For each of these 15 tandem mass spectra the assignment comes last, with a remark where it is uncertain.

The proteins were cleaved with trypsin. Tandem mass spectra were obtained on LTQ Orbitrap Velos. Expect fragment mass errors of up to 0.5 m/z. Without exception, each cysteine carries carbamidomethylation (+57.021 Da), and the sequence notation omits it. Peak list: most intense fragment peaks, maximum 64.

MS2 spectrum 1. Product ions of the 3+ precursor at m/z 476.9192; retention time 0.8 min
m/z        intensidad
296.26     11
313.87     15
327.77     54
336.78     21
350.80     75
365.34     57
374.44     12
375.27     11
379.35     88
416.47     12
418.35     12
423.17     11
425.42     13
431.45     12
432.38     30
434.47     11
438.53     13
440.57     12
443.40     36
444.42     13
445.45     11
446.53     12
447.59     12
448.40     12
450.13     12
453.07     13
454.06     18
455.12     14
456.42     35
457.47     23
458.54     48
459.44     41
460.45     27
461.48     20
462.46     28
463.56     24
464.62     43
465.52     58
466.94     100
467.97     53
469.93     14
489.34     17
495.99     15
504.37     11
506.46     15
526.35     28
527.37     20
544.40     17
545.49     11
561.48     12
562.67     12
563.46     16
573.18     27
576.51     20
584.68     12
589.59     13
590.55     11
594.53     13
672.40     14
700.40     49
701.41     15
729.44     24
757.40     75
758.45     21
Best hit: (+26.02)-VAVFTQGPNAEAAK
Confidence: 85%
Modifications: an acetaldehyde adduct on the N-terminus
Fragment assignments: y8^2 (379.35), y7^2 (350.80), y8 (757.40), b7^2 (365.34), y7 (700.40), y9^2 or b4 (443.40), b5-18 (526.35), b7 (729.44), y8 M+1 (758.45), b5 (544.40), y5 (489.34), b10^2 (506.46), y7 M+1 (701.41), b6 (672.40), y4 (418.35), b3 (296.26)

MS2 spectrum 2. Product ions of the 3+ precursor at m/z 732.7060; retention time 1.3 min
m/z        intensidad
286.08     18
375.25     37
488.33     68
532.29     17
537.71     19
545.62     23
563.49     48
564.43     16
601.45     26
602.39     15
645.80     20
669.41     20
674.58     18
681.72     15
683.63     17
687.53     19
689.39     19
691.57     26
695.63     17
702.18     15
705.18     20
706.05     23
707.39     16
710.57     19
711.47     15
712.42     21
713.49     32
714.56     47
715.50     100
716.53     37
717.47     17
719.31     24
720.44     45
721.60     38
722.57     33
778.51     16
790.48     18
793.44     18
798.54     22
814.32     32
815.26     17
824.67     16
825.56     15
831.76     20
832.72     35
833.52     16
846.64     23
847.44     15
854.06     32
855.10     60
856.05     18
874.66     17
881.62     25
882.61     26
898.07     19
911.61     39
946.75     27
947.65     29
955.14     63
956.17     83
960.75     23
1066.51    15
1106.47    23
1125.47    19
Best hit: DGIFVEDKDSP(+15.99)YVNLIVTR
Confidence: 70%
Fragment assignments: y6 (715.50), y16^2 (956.17), y4 (488.33), b15^2 (855.10), b16^2 (911.61), y3 (375.25), y6 M+1 (716.53), y14^2 (832.72), y5 (601.45), y15^2 (882.61), b10 (1106.47), b14^2 (798.54), b3 (286.08), b5 (532.29)

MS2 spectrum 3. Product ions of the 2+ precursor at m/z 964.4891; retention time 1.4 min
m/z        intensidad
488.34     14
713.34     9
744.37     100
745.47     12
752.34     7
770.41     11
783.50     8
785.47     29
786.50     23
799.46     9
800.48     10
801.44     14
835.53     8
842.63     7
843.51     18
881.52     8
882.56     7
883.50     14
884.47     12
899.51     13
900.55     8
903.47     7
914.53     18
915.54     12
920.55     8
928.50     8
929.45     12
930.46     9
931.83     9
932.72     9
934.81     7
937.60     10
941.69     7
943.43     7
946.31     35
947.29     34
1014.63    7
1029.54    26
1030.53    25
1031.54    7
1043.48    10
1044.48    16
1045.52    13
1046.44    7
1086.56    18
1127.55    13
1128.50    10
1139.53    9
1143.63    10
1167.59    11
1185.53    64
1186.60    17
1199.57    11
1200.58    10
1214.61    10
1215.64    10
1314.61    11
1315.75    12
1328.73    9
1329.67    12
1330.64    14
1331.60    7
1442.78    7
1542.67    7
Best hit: ELLEIDGLDEP(+15.99)TVEALR
Confidence: 60%
Fragment assignments: y15^2 (843.51), y7 (801.44), y12 (1330.64), y4 (488.34), b8 (883.50), y9 (1045.52), b10 (1127.55), b7 (770.41), y11 (1215.64), b10 M+1 (1128.50), y8 (930.46), b6 (713.34), y7-18 (783.50), b7-18 (752.34), y12 M+1 (1331.60), y9 M+1 (1046.44)

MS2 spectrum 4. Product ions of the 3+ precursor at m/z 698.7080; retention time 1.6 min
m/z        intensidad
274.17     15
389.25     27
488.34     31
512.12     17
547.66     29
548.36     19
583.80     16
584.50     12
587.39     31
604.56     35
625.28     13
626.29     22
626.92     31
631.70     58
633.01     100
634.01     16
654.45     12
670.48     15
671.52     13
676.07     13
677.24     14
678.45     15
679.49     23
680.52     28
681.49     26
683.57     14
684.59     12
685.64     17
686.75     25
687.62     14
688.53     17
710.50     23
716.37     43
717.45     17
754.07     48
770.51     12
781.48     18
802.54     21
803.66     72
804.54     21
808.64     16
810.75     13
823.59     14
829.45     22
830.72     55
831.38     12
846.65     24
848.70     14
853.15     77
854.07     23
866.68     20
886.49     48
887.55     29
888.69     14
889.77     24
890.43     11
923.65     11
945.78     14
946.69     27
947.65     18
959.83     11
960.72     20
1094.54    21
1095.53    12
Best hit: VPVINPN(+0.98)SMAALGIEVVDVR
Confidence: 20%
Alternative assignments: VPVIN(+0.98)PNSMAALGIEVVDVR - 15%
Fragment assignments, taking the likeliest candidate: b16^2 (803.66), y8 (886.49), y6 (716.37), b12^2 (604.56), y4 (488.34), y5 (587.39), y8 M+1 (887.55), y13^2 (680.52), y3 (389.25), y7 (829.45), b19^2 (960.72), b11^2 (548.36), y2 (274.17)

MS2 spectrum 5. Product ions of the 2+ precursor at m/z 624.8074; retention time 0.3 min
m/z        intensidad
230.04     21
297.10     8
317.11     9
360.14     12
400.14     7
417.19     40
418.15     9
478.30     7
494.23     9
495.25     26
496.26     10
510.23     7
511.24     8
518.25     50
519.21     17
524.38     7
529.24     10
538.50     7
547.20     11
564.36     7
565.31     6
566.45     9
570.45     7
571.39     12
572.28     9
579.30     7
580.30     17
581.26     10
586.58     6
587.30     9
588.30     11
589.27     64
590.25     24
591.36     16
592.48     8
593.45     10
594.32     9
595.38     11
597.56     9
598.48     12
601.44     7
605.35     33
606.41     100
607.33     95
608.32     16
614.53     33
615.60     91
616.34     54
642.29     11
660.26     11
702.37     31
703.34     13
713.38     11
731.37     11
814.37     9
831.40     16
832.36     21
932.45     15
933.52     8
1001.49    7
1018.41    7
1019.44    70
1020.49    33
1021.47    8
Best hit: TQSTQ(+0.98)LATGGQR
Confidence: 99%
Modifications: deamidation on Q5
Fragment assignments: precursor-18^2 (615.60), y10 (1019.44), y6 (589.27), y5 (518.25), y4 (417.19), y10 M+1 (1020.49), y7 (702.37), y6 M+1 (590.25), b2 (230.04), b8 (832.36), y8 (831.40), y9 (932.45), y7 M+1 (703.34), y3 (360.14), b6-18 (642.29), b7-18 (713.38), b5 (547.20), b6 (660.26), b7 (731.37), b5-18 (529.24), b3 (317.11), b8-18 or y8-17 (814.37), b4 (418.15), y9 M+1 (933.52), y10^2 (510.23), y10-18 (1001.49)

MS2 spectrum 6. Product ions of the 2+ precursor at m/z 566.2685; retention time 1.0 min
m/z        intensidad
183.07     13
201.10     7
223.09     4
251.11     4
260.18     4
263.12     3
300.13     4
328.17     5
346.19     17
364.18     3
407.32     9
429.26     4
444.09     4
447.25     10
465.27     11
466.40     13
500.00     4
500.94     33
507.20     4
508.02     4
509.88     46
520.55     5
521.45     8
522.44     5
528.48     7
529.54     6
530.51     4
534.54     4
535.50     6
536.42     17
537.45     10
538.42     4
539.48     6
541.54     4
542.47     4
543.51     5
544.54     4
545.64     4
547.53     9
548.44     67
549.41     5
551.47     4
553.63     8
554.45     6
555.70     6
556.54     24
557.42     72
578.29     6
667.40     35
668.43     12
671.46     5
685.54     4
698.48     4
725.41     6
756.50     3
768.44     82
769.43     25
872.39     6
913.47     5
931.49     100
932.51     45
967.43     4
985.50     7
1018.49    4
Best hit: (+42.01)-ASYTMEFLK
Confidence: 55%
Fragment assignments: y7 (931.49), y6 (768.44), precursor-18^2 (557.42), y8^2 (509.88), y7 M+1 (932.51), y5 (667.40), y8-18^2 (500.94), y6 M+1 (769.43), y4 (536.42), b3-18 (346.19), b2-18 (183.07), y7^2 (466.40), y5 M+1 (668.43), b4 (465.27), b4-18 (447.25), y3 (407.32), b2 (201.10), b8 (985.50), b5-18 (578.29), b7 (872.39), b6 (725.41), y7-18 (913.47), b8-18 (967.43), y2 (260.18), y8 (1018.49), b3 (364.18)

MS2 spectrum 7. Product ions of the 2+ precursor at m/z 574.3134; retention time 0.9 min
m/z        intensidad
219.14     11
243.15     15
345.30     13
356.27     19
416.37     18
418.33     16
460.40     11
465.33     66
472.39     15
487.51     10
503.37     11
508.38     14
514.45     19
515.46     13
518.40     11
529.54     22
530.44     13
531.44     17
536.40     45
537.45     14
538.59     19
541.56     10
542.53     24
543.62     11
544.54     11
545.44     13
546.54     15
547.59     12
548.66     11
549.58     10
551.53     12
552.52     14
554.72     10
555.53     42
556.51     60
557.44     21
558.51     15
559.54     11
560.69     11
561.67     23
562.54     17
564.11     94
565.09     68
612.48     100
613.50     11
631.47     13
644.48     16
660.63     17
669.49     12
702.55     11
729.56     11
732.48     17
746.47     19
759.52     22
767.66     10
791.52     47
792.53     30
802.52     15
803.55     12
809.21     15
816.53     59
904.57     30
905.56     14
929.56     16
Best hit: none found

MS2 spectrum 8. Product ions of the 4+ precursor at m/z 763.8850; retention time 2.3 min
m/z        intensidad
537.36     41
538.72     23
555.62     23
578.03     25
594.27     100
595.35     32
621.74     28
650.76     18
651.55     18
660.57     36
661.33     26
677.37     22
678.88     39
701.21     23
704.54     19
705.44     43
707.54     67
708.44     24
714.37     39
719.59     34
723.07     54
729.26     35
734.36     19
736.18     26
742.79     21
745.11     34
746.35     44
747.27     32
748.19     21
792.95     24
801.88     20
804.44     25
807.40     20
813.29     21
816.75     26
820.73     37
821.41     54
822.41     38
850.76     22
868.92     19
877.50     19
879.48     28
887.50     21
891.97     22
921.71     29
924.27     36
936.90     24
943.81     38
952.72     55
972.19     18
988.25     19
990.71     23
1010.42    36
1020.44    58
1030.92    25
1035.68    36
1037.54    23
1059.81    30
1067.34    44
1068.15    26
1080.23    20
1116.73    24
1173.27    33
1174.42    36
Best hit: ISLIHVDVNYSDLYTGLIDVNLGDM(+15.99)QK isolated at M+1
Confidence: 85%
Modifications: oxidation on M25
Fragment assignments: y5 (594.27), y6 (707.54), b17^2 (952.72), y7 (821.41), y4 (537.36), y9 (1035.68), b21^2 (1173.27), y5 M+1 (595.35), b11^2 (621.74), b10^2 (578.03), y7-17 (804.44), y6 M+1 (708.44), b8 (877.50)

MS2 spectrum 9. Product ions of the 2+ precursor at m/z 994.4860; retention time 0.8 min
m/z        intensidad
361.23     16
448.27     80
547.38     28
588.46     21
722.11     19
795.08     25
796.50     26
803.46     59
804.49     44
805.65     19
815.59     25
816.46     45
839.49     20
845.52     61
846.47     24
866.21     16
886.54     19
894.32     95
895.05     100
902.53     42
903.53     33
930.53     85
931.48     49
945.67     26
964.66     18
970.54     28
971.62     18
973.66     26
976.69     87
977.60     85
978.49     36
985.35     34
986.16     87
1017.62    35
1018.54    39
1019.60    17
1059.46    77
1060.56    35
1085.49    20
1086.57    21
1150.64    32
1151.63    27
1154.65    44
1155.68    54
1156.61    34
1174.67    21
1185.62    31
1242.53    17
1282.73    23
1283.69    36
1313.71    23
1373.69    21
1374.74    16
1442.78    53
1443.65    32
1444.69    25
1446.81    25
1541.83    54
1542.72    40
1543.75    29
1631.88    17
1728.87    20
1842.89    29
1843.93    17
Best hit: SIGVGQYQ(+0.98)HDVSQTQLAR
Confidence: 60%
Alternative assignments: SIGVGQYQHDVSQ(+0.98)TQLAR - 20%
Fragment assignments, taking the likeliest candidate: y7 (803.46), b8-18 or y14^2 (816.46), y10 (1154.65), y8 (902.53), y11 (1283.69), y9 (1017.62), precursor-18^2 (985.35), b11 (1185.62), y12 (1446.81), b15^2 (815.59), b10 (1086.57), y5 (588.46), y14 (1631.88), y15^2 (866.21)

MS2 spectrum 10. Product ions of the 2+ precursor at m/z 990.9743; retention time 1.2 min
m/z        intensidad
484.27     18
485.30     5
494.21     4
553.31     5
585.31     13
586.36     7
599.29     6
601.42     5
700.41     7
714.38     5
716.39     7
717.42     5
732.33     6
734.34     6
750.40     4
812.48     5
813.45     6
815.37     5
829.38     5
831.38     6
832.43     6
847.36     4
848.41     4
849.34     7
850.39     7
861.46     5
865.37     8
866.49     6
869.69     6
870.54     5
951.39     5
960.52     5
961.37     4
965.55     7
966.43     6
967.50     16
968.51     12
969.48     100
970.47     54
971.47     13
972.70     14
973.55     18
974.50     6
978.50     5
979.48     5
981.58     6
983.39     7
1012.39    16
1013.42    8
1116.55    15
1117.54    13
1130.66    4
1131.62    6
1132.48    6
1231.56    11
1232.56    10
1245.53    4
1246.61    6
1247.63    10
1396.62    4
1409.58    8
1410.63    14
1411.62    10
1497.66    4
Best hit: not identified

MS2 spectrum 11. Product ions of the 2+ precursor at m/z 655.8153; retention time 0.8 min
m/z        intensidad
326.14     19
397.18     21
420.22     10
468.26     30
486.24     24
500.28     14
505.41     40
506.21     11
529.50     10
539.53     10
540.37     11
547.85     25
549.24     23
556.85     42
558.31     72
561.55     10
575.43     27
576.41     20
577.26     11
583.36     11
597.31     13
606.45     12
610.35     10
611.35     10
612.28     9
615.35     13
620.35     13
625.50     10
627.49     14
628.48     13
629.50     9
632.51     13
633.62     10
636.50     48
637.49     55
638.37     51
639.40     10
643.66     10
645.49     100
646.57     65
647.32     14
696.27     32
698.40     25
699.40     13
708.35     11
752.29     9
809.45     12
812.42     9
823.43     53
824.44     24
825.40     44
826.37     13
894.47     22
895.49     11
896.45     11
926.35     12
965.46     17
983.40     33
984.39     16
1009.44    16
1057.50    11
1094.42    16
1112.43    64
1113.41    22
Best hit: VVEGTQ(+0.98)FECLK
Confidence: 99%
Modifications: deamidation on Q6
Fragment assignments: y9 (1112.43), y6 (825.40), y9^2 (556.85), y8 (983.40), y5 (696.27), b5-18 (468.26), b5 (486.24), y4 (549.24), y9 M+1 (1113.41), y9-18 (1094.42), y8 M+1 (984.39), y6 M+1 (826.37), b6 (615.35), b6-18 or y10-18^2 (597.31), y7 (926.35), y10^2 (606.45), y3 (420.22)

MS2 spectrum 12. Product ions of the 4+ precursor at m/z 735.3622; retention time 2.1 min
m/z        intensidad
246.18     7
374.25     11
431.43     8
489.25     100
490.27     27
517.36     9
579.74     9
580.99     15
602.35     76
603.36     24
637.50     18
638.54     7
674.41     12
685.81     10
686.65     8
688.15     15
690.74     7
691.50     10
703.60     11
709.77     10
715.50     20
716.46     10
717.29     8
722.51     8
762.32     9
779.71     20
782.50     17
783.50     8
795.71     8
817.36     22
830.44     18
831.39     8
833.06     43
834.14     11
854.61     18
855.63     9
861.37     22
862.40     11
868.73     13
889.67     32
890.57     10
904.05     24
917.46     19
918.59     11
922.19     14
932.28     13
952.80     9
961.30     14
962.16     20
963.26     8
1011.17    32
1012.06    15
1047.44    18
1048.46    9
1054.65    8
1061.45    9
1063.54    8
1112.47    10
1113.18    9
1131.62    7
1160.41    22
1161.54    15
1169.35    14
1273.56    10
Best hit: none found

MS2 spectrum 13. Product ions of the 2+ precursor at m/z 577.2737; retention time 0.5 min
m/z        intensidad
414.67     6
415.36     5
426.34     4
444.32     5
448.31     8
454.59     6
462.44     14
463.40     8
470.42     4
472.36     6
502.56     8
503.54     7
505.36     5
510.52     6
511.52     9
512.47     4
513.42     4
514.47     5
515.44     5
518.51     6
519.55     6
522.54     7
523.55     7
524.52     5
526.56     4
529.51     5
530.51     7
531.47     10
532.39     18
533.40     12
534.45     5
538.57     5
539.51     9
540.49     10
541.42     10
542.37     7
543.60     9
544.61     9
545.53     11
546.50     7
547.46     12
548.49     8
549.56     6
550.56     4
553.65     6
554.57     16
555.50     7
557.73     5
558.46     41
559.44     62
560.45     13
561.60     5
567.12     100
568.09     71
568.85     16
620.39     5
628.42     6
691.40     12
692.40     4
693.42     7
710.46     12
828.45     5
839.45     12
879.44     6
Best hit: GGTVQ(+0.98)YVDASR
Confidence: 95%
Modifications: deamidation on Q5
Fragment assignments: y6 (710.46), y7 (839.45), y5 (547.46), y4 (448.31), y6-17 (693.42), b5 (444.32), b5-18 (426.34)

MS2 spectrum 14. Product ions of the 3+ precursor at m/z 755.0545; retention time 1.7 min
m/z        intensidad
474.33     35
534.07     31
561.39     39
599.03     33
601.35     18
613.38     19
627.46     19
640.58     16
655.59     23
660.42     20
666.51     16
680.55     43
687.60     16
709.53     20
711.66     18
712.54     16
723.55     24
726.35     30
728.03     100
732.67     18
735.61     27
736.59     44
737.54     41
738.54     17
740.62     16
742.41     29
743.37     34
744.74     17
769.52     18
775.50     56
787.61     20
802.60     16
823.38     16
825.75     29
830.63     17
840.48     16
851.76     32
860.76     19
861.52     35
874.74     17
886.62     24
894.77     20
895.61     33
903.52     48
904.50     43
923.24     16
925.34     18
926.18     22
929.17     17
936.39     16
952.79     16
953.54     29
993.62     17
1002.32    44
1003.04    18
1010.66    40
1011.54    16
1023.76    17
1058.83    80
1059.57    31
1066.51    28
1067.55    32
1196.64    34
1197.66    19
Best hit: LTGNNLLNLGWYQ(+0.98)DVSDVLK
Confidence: 95%
Modifications: deamidation on Q13
Fragment assignments: y7 (775.50), b18^2 (1002.32), y8 (904.50), b12^2 (680.55), b10 (1010.66), y5 (561.39), y4 (474.33), b11 (1196.64), b16^2 (895.61), b11^2 (599.03), y9 (1067.55), b15^2 (851.76), b7 (726.35), b9 (953.54), y6 (660.42), b6 (613.38), y10^2 (627.46), b11 M+1 (1197.66), y13^2 (769.52), b8 (840.48), b14^2 (802.60), b10 M+1 (1011.54)

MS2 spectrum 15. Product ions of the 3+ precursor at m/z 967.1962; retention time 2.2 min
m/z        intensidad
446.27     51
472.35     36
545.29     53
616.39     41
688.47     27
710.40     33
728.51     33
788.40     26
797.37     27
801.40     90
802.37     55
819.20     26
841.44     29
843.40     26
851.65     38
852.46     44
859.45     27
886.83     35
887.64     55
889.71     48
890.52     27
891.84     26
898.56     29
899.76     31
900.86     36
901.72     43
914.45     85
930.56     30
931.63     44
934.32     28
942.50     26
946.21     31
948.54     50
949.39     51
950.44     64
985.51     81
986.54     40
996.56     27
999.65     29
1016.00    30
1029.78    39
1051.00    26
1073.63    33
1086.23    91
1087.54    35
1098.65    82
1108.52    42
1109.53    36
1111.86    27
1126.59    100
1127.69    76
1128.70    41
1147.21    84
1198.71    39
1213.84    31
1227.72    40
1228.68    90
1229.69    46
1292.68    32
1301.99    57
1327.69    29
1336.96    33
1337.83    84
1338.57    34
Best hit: IVDITSVIDGIAFQTNILALNAAVEAAR isolated at M+1
Confidence: 70%
Alternative assignments: IVDITSVIDGIAFQ(+0.98)TNILALNAAVEAAR - 10%
Fragment assignments, taking the likeliest candidate: b11 (1126.59), y21^2 (1086.23), y8 (801.40), y9 (914.45), y11 (1098.65), y10 (985.51), b11 M+1 (1127.69), y8 M+1 (802.37), y5 (545.29), y4 (446.27), y6 (616.39), y10 M+1 (986.54), y20^2 (1029.78), y16^2 (851.65), b17^2 (900.86), y17^2 (886.83), b7-18 (710.40), b26^2 or b13-17 (1327.69), b8 (841.44)